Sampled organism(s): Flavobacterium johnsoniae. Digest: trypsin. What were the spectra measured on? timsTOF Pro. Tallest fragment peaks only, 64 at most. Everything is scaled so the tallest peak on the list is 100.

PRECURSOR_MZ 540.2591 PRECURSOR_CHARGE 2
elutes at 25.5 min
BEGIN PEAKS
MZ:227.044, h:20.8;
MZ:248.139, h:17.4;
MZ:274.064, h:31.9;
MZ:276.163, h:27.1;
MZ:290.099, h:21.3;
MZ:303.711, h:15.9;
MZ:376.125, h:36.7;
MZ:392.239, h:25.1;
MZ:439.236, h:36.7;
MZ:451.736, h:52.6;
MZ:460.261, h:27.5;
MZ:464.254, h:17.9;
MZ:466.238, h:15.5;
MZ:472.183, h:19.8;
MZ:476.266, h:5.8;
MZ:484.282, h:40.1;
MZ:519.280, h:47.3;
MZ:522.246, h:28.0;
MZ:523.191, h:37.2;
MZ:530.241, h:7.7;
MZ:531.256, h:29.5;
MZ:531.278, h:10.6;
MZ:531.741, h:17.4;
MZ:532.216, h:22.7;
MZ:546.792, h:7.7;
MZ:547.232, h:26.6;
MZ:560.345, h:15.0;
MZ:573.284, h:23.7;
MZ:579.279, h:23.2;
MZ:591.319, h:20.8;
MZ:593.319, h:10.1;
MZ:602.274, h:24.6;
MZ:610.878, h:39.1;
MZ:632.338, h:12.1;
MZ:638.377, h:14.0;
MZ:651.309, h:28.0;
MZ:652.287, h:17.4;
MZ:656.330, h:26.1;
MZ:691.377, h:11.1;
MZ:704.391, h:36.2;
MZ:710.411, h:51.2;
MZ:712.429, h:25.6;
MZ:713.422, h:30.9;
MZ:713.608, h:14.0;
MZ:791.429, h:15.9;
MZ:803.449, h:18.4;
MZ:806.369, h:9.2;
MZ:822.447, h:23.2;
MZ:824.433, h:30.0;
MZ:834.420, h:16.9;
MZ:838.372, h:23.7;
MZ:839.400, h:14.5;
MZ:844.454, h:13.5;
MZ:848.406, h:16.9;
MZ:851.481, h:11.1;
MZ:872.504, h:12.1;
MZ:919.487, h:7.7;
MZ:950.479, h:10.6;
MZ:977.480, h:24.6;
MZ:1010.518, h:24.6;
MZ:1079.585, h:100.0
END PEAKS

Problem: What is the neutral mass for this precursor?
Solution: Using (m/z − 1.00728) × 2, the mass is 1078.504 Da.

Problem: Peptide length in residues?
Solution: It has 9 residues.

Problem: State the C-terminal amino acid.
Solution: Arginine, written R.

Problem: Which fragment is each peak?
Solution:
y2 +TR: 276.163
y5 +SID: 591.319
y6 +L: 704.391
y7 +S: 791.429
y8 +Q: 919.487
b3 +C[Carbamidomethyl]QS: 376.125
y8-NH3++: 451.736
b4-NH3: 472.183
p-H2O++: 531.256
p-NH3++: 531.741

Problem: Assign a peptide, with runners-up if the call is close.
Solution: C[Carbamidomethyl]QSLSIDTR
P(correct): 98%

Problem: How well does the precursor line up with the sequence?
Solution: Calc. m/z 540.2611, error -3.8 ppm.

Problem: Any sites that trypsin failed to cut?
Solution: None.

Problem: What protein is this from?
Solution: UDP-N-acetylmuramoyl-tripeptide--D-alanyl-D-alanine ligase (murF, Q8KRM7), residues 13 to 21.

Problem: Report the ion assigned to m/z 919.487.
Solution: The peak at m/z 919.487 comes from y8, that is, the last 8 residues (QSLSIDTR), charge 1+.